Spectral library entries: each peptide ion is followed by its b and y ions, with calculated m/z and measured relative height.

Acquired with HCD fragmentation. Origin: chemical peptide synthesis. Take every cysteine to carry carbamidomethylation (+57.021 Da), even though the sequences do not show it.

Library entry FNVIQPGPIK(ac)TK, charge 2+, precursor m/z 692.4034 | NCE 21
248.160; I=4 y2
262.119; I=22 b2
361.187; I=40 b3
418.266; I=2 y3
455.771; I=3 y8++
474.271; I=23 b4
512.313; I=1 y9++
561.848; I=4 y10++
602.330; I=29 b5
628.403; I=2 y5
685.424; I=4 y6
699.382; I=1 b6
756.404; I=1 b7
782.477; I=100 y7
910.536; I=24 y8
966.541; I=1 b9
1023.620; I=20 y9
1122.688; I=4 y10
1136.646; I=2 b10

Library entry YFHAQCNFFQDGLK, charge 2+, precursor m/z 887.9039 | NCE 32
147.113; I=31 y1
260.197; I=10 y2
311.139; I=3 b2
317.218; I=50 y3
432.245; I=28 y4
448.198; I=100 b3
461.187; I=1 b7++
519.235; I=25 b4
534.721; I=3 b8++
560.304; I=17 y5
608.256; I=1 b9++
647.294; I=16 b5
664.309; I=1 y11++
707.372; I=21 y6
729.798; I=2 b11++
732.838; I=84 y12++
758.309; I=9 b12++
806.372; I=10 y13++
807.324; I=6 b6
854.441; I=11 y7
921.367; I=7 b7
968.484; I=12 y8
1068.436; I=15 b8
1128.514; I=25 y9
1215.504; I=8 b9
1256.573; I=27 y10
1327.610; I=49 y11
1343.563; I=3 b10
1458.590; I=5 b11
1464.669; I=7 y12
1515.611; I=5 b12
1628.695; I=2 b13

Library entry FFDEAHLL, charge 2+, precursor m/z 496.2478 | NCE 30
132.102; I=9 y1
245.186; I=8 y2
295.144; I=21 b2
374.158; I=6 b6++
382.245; I=31 y3
410.171; I=7 b3
453.282; I=13 y4
582.325; I=16 y5
697.352; I=100 y6
747.310; I=5 b6
844.420; I=43 y7

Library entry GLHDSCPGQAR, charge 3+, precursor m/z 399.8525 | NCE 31
175.119; I=19 y1
212.103; I=1 b4++
246.156; I=18 y2
255.619; I=4 b5++
264.648; I=31 y5++
308.172; I=15 b3
335.634; I=1 b6++
374.215; I=24 y3
423.199; I=18 b4
431.236; I=70 y4
510.231; I=18 b5
528.289; I=100 y5
670.261; I=14 b6

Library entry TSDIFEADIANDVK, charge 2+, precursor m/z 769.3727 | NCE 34
147.113; I=7 y1
189.087; I=13 b2
246.181; I=17 y2
304.114; I=100 b3
361.208; I=9 y3
417.198; I=10 b4
475.251; I=20 y4
546.288; I=30 y5
564.266; I=3 b5
659.372; I=21 y6
774.399; I=17 y7
845.436; I=30 y8
974.479; I=28 y9
1121.547; I=38 y10
1234.631; I=4 y11
1349.658; I=3 y12

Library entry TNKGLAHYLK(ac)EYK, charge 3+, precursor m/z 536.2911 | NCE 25
147.113; I=10 y1
216.098; I=18 b2
310.176; I=32 y2
344.193; I=2 b3
361.701; I=26 b7++
439.219; I=2 y3
443.239; I=22 y6++
499.775; I=4 b9++
511.769; I=14 y7++
547.287; I=7 y8++
584.827; I=8 b10++
585.336; I=10 b6
603.830; I=7 y9++
632.340; I=96 y10++
649.349; I=50 b11++
696.388; I=100 y11++
722.394; I=32 b7
730.880; I=12 b12++
753.409; I=12 y12++
885.458; I=36 b8
1022.531; I=1 y7

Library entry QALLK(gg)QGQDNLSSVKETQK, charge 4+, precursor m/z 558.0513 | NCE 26
147.113; I=8 y1
200.103; I=6 b2
313.187; I=8 b3
334.708; I=5 b5++
376.219; I=5 y3
410.232; I=5 y7++
426.271; I=3 b4
453.748; I=10 y8++
478.579; I=3 y13+++
505.262; I=8 y4
510.290; I=6 y9++
521.265; I=9 y14+++
548.791; I=4 b9++
567.312; I=17 y10++
601.978; I=78 y15+++
624.825; I=46 y11++
633.357; I=4 y5
639.673; I=34 y16+++
677.367; I=26 y17+++
688.854; I=24 y12++
701.046; I=10 y18+++
717.365; I=100 y13++
781.394; I=28 y14++
819.457; I=7 y7
902.463; I=7 y15++
906.489; I=9 y8

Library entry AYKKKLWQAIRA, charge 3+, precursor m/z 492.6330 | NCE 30
235.108; I=8 b2
246.156; I=2 y2
359.240; I=9 y3
366.742; I=3 b6++
372.711; I=3 y6++
430.277; I=31 y4
459.782; I=9 b7++
493.301; I=100 y8++
523.811; I=4 b8++
557.348; I=47 y9++
558.336; I=33 y5
559.329; I=8 b9++
615.872; I=6 b10++
621.396; I=83 y10++
702.927; I=12 y11++
732.477; I=3 b6
744.415; I=17 y6
857.499; I=12 y7
985.594; I=8 y8
1113.689; I=3 y9

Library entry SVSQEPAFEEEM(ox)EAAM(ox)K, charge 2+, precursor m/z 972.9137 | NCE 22
147.113; I=4 y1
187.108; I=9 b2
274.140; I=2 b3
294.148; I=9 y2
365.185; I=12 y3
402.198; I=11 b4
436.222; I=7 y4
531.241; I=82 b5
565.265; I=4 y5
628.294; I=2 b6
699.331; I=7 b7
707.797; I=33 y12++
712.300; I=5 y6
772.318; I=12 y13++
836.347; I=14 y14++
841.343; I=5 y7
846.399; I=11 b8
879.863; I=60 y15++
970.386; I=14 y8
975.442; I=5 b9
1099.428; I=18 y9
1104.484; I=2 b10
1246.497; I=11 y10
1317.534; I=4 y11
1414.587; I=100 y12
1543.629; I=11 y13
1580.642; I=4 b14

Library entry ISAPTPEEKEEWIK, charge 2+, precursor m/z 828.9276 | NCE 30
147.113; I=18 y1
201.123; I=10 b2
260.197; I=12 y2
272.160; I=3 b3
446.276; I=10 y3
470.261; I=2 b5
575.319; I=8 y4
594.301; I=100 y9++
606.293; I=2 b11++
644.825; I=18 y10++
693.351; I=64 y11++
699.333; I=3 b12++
704.361; I=8 y5
728.870; I=39 y12++
772.386; I=17 y13++
832.456; I=9 y6
961.499; I=14 y7
1082.536; I=2 b10
1090.542; I=8 y8
1187.594; I=85 y9
1211.579; I=6 b11
1288.642; I=16 y10
1385.695; I=36 y11
1397.658; I=6 b12
1456.732; I=4 y12
1510.742; I=2 b13
1543.764; I=4 y13

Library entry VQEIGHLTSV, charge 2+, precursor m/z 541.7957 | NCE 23
118.086; I=6 y1
205.118; I=30 y2
228.134; I=83 b2
306.166; I=6 y3
357.177; I=25 b3
389.216; I=2 b7++
419.250; I=2 y4
439.740; I=9 b8++
470.261; I=5 b4
483.256; I=29 b9++
492.261; I=27 y9++
556.309; I=3 y5
613.330; I=22 y6
664.341; I=5 b6
726.414; I=24 y7
777.425; I=9 b7
855.457; I=100 y8
878.473; I=23 b8
965.505; I=7 b9
983.516; I=8 y9

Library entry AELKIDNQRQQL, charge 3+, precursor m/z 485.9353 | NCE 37
132.102; I=84 y1
201.087; I=100 b2
314.171; I=9 b3
534.793; I=11 b9++
544.320; I=36 y4
571.817; I=29 y9++
598.823; I=20 b10++
670.377; I=14 b6
672.379; I=20 y5
786.422; I=36 y6
901.449; I=70 y7
1014.533; I=62 y8
1142.628; I=7 y9